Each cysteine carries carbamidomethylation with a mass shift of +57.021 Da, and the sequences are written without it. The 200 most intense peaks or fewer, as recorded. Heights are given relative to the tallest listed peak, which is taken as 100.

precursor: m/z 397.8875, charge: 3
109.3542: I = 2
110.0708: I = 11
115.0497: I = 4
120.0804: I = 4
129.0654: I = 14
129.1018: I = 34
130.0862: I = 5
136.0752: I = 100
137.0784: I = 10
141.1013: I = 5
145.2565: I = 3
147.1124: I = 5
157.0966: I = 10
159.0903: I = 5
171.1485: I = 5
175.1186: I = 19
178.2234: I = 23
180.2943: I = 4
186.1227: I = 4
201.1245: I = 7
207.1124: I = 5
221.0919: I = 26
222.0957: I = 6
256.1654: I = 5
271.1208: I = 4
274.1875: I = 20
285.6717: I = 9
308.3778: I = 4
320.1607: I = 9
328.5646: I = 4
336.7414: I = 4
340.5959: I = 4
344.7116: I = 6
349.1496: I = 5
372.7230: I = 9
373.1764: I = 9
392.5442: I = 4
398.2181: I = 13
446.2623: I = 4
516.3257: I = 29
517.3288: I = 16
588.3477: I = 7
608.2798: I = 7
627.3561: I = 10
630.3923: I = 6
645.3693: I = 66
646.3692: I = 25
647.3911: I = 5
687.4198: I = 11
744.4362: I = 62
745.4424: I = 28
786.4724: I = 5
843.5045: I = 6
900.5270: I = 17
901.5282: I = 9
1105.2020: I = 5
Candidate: GAYGVVEK[+114.0429]VR
Confidence in the match: 99%
Molecular formula: C52H86N16O16; Theoretical neutral mass: 1190.6408 Da; Mass error: -0.1 ppm; Share of listed intensity explained: 72%; Bond coverage: 8 of 9; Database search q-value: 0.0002; Taxon: Homo sapiens; Neutral mass: 1190.641 Da
Identified fragments: 129.07 (b2), 129.10 (int(GV-28)), 136.08 (imm. Y), 137.08 (imm. Y M+1), 157.10 (int(GV)), 175.12 (y1), 221.09 (int(YG)), 222.10 (int(YG) M+1), 256.17 (int(GVV)), 274.19 (y2), 320.16 (int(YGV)), 349.15 (b4), 372.72 (y5^2), 516.33 (y3), 517.33 (y3 M+1), 627.36 (y4-18), 645.37 (y4), 646.37 (y4 M+1), 744.44 (y5), 745.44 (y5 M+1), 843.50 (y6), 900.53 (y7), 901.53 (y7 M+1)

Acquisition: Organism of origin: Homo sapiens. Conditions of this sample: strain: HEK293T; material: cells; extract: K-ε-GG ubiquitin remnant peptide enrichment. Cleavage enzyme: trypsin. Precursors were fragmented using HCD; instrument: Orbitrap Fusion Lumos.